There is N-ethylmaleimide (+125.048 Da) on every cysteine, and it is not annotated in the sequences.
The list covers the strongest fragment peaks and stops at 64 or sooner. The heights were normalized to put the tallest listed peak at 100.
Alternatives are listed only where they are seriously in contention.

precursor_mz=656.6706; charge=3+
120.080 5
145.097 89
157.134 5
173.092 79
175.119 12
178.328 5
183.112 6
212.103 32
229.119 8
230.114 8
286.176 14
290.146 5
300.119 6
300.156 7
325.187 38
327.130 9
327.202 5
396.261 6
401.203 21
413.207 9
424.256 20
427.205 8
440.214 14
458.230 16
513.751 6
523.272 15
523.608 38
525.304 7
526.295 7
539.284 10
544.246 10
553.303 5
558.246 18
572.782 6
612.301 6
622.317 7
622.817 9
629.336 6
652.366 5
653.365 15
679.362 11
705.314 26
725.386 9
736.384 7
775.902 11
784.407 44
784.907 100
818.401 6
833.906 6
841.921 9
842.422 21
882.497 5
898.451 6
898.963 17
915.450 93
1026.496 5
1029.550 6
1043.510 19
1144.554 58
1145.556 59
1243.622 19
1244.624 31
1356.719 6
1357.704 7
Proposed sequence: TALDPNLVTQPLFMHDR
Estimated confidence: very strong, 99%
Mods: none
Monoisotopic mass: 1966.9935 Da
Explained intensity: 68%
Cleavages seen: 14 of 16
Order not fixed by the main ion series: T1-A2, P5-N6
Assignments:
ion	m/z
y1+	175.119
y2+	290.146
y3+	427.205
y4+	558.246
y5+	705.314
y6+	818.401
y7+	915.450
y7++	458.230
y8+	1043.510
y9+	1144.554
y9++	572.782
y10+	1243.622
y10++	622.317
y11+	1356.719
y13++	784.407
y14++	841.921
b2+	173.092
b3+	286.176
b4+	401.203
b6+	612.301
b7+	725.386
a2+	145.097
PN internal	212.103
LD internal	229.119
TQ internal	230.114
ALD internal	300.156
PNL internal	325.187
DPN internal	327.130
NLV internal	327.202
PNLV internal	424.256
LDPN internal	440.214
PNLVT internal	525.304
PNLVTQ internal	653.365
immonium F	120.080
y10++ isotope	622.817
y9+ isotope	1145.556

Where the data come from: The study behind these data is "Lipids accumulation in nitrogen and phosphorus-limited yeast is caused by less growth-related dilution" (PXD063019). Organisms in this study: Yarrowia lipolytica and Rhodotorula toruloides. Sample conditions: strain: IFO0880; material: cells; method: label-free data-dependent acquisition, Orbitrap Fusion Lumos. Enzyme used for proteolysis: trypsin. The experiment used HCD for fragmentation.